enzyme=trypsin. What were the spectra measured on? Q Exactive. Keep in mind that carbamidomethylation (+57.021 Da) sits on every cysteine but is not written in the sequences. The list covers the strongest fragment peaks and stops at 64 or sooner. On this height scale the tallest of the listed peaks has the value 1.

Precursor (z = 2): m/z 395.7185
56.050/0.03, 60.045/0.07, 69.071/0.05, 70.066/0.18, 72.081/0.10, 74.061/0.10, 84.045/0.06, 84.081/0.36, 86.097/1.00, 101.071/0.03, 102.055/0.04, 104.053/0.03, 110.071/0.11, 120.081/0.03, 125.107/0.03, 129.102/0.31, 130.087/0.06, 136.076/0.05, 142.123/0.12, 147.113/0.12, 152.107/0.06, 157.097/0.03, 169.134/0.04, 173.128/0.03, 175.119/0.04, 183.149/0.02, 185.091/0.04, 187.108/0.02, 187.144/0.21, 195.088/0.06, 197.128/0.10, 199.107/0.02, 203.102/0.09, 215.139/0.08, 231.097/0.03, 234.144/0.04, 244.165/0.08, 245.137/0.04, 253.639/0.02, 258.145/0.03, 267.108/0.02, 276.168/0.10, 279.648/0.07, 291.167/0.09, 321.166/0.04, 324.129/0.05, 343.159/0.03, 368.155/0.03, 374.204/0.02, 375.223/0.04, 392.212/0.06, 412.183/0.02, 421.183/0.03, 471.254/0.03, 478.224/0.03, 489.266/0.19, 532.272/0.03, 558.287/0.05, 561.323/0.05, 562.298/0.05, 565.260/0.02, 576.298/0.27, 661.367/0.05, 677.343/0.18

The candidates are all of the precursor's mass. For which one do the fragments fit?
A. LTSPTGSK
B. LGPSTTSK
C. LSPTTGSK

Best fit: A
The b and y ions that match come to 9 for A, 3 for B and 5 for C.

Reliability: confident, 99%
Fragment annotation: imm L/I at 86.097, imm K-NH3 at 84.081, y1-H2O at 129.102, y6 at 576.298, a2 at 187.144, y5 at 489.266, y7 at 677.343, imm P at 70.066, y1 at 147.113, b2-H2O at 197.128, imm T at 74.061, y3 at 291.167, b2 at 215.139, y6-H2O++ at 279.648, imm S at 60.045, y1-NH3 at 130.087, y4 at 392.212, y6-H2O at 558.287, y2 at 234.144, internal SP at 185.091, y5++ at 245.137, internal SP-CO at 157.097, internal SPTG at 343.159, y5-H2O at 471.254, y4-H2O at 374.204, internal PT at 199.107